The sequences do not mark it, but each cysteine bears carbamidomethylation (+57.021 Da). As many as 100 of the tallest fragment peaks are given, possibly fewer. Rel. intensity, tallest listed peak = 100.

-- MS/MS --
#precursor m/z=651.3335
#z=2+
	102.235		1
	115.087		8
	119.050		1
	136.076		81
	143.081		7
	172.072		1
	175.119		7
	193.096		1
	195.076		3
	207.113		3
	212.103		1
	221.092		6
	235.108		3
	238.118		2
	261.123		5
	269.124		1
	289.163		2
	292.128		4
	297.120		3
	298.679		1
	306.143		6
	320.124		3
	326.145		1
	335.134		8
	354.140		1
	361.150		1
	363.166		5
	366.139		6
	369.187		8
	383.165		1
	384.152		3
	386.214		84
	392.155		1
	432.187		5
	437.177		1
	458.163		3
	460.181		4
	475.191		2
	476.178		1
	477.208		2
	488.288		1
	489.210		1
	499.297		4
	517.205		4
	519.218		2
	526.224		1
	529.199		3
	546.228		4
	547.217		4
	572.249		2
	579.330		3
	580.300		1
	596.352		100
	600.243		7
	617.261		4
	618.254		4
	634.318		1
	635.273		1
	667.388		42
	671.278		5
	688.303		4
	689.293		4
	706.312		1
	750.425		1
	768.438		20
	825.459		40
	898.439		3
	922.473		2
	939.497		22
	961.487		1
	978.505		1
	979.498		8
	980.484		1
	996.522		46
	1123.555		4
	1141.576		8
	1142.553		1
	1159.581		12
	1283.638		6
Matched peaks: [(175.119, "y1 +R"), (289.163, "y2 +N"), (386.214, "y3 +P"), (499.297, "y4 +I"), (596.352, "y5 +P"), (667.388, "y6 +A"), (768.438, "y7 +T"), (825.459, "y8 +G"), (939.497, "y9 +N"), (996.522, "y10 +G"), (1159.581, "y11 +Y"), (580.300, "y11(2+)"), (143.081, "b2 +AA"), (306.143, "b3 +Y"), (363.166, "b4 +G"), (477.208, "b5 +N"), (635.273, "b7 +GT"), (706.312, "b8 +A"), (369.187, "y3-NH3"), (579.330, "y5-NH3"), (750.425, "y7-H2O"), (922.473, "y9-NH3"), (978.505, "y10-H2O"), (979.498, "y10-NH3"), (1141.576, "y11-H2O"), (1142.553, "y11-NH3"), (460.181, "b5-NH3"), (517.205, "b6-NH3"), (617.261, "b7-H2O"), (618.254, "b7-NH3"), (688.303, "b8-H2O"), (689.293, "b8-NH3"), (898.439, "b10-H2O"), (115.087, "a2"), (172.072, "int GN"), (193.096, "int YG-CO"), (207.113, "int AY-CO"), (212.103, "int PN"), (221.092, "int YG"), (235.108, "int AY"), (292.128, "int AYG"), (335.134, "int YGN"), (392.155, "int YGNG"), (136.076, "imm. Y")]
Peptide call: AAYGNGTAPIPNR (0.99)
Calculated mass: 1300.6524 Da
Error: +0.0 ppm
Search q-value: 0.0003
Measured neutral mass: 1300.652 Da
Residues whose order the peaks leave open: none

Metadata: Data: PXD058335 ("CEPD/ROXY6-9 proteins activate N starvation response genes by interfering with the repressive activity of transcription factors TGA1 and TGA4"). The sample under study is from Arabidopsis thaliana. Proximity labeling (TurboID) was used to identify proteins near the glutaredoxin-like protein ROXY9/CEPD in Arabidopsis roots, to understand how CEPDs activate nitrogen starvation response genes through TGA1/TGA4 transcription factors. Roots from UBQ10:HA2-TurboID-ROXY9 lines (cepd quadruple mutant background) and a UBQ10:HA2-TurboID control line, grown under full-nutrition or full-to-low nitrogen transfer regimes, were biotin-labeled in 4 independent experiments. The proteins had been digested by trypsin. Measured on Q Exactive HF. Peaks come from MaxQuant's processed lists, in which most multiply charged fragments are given as 1+.